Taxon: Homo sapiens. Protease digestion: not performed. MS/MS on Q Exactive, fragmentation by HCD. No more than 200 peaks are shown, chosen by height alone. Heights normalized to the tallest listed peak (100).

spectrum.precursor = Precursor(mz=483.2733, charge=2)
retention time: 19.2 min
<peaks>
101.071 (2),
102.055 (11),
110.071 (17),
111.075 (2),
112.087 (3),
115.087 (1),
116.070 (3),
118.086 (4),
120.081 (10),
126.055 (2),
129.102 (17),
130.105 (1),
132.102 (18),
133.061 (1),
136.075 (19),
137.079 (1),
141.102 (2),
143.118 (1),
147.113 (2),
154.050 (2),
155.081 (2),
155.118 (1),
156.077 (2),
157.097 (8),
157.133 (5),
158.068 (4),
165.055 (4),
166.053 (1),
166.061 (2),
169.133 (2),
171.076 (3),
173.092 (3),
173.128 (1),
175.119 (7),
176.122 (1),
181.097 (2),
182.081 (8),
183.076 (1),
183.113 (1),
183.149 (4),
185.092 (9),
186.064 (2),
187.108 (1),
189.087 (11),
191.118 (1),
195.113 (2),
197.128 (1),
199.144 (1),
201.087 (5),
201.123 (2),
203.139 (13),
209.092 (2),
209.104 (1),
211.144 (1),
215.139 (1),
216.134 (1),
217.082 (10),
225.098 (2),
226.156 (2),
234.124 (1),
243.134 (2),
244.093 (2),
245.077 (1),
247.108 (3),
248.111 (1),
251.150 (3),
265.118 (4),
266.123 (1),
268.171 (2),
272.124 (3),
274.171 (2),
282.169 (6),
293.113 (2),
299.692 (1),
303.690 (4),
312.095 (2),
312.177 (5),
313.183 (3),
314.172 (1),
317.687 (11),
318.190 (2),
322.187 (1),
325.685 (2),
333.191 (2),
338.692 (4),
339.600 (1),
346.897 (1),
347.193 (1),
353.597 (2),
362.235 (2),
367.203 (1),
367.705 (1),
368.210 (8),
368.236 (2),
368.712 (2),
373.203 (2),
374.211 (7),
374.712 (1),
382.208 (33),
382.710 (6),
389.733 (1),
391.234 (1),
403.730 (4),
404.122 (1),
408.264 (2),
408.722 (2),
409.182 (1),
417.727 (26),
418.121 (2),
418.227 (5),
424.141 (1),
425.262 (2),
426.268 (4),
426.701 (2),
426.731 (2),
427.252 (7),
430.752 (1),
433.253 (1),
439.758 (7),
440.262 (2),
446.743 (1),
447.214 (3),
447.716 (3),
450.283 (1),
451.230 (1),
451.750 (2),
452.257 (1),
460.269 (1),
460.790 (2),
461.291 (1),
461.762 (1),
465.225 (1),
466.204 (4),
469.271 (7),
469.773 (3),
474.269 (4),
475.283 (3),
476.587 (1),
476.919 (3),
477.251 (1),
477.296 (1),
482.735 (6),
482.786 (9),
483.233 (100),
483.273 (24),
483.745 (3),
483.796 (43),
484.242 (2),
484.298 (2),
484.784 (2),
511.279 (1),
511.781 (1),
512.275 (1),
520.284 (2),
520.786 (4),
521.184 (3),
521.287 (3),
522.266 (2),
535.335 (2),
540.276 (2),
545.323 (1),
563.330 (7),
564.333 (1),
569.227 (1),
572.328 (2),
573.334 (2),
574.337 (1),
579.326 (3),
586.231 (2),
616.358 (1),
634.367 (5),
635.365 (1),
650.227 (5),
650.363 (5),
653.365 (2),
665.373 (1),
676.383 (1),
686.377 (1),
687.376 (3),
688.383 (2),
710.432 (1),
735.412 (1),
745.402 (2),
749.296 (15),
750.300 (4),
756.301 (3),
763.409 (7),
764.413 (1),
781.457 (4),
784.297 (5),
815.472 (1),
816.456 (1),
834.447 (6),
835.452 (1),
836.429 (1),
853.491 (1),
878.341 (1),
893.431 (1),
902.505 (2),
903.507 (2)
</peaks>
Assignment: SPKLHAEAI - very strong
Theoretical neutral mass: 964.5342 Da | Mass error: -2.2 ppm | Cleavages seen: 8 of 8 | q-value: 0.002 | Species: Homo sapiens
What each peak is:
imm. E 102.06
imm. H 110.07
imm. H isotope 111.08
y(1)+ 132.10
a(2)+ 157.10
b(2)+ 185.09
y(2)+ 203.14
int AEA 272.12
b(5)++ 282.17
y(3)-H2O+ 314.17
b(6)++ 317.69
b(6)++ isotope 318.19
int LHA 322.19
b(7)-H2O++ 373.20
b(7)++ 382.21
b(7)++ isotope 382.71
y(7)++ 391.23
b(4)-H2O+ 408.26
b(8)-H2O++ 408.72
int HAEA 409.18
b(8)++ 417.73
b(8)++ isotope 418.23
b(4)+ 426.27
y(8)-H2O++ 430.75
y(8)++ 439.76
y(8)++ isotope 440.26
int KLHA 450.28
int LHAE 451.23
precursor-H2O++ 474.27
precursor++ 483.27
y(5)-H2O+ 522.27
a(5)+ 535.34
y(5)+ 540.28
b(5)-H2O+ 545.32
b(5)+ 563.33
b(5)+ isotope 564.33
b(6)-H2O+ 616.36
b(6)+ 634.37
b(6)+ isotope 635.37
y(6)+ 653.37
a(7)+ 735.41
b(7)-H2O+ 745.40
b(7)+ 763.41
b(7)+ isotope 764.41
y(7)+ 781.46
b(8)+ 834.45
b(8)+ isotope 835.45